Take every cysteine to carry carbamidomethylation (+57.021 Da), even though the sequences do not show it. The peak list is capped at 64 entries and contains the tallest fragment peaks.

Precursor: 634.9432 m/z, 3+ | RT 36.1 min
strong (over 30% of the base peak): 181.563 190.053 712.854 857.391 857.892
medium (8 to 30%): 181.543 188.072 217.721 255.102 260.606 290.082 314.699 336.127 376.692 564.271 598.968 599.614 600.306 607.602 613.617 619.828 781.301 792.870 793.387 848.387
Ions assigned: 712.854 is y13^2 | 792.870 is y14^2 +C | 857.391 is y15^2 +E | 190.053 is b1 +(ac)-M(ox) | 848.387 is y15-18^2 | 613.617 is parent-64^3 | 290.082 is int EC | 857.892 is y15^2+i
Match: (ac)-M(ox)ECPQCGHVSSEKAPK, probability 90%
Chemical formula: C76H123N23O28S3
Calculated mass: 1901.8070 Da
Precursor error: +0.4 ppm
Intensity explained: 56%
Backbone bonds with an ion: 3 of 15
From protein: E3 ubiquitin-protein ligase RNF213 (Rnf213, E9Q555)
Observed mass: 1901.808 Da

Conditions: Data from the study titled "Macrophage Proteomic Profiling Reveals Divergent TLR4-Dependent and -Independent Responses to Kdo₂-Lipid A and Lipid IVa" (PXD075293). organism=Mus musculus. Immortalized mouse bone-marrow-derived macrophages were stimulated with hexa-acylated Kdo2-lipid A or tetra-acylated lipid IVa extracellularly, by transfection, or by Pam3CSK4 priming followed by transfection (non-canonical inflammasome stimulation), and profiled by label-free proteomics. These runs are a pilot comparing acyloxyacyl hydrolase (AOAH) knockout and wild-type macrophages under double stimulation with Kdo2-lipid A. Sample conditions: strain: immortalized bone-marrow-derived macrophages (iBMDM); material: cells; genotype: wild type; treatment: Pam3CSK4 priming then transfected Kdo2-lipid A (double stimulation); time: 6 h priming then 24 h transfection. The digesting enzyme was trypsin. Spectra were recorded on LTQ Orbitrap Elite using HCD fragmentation.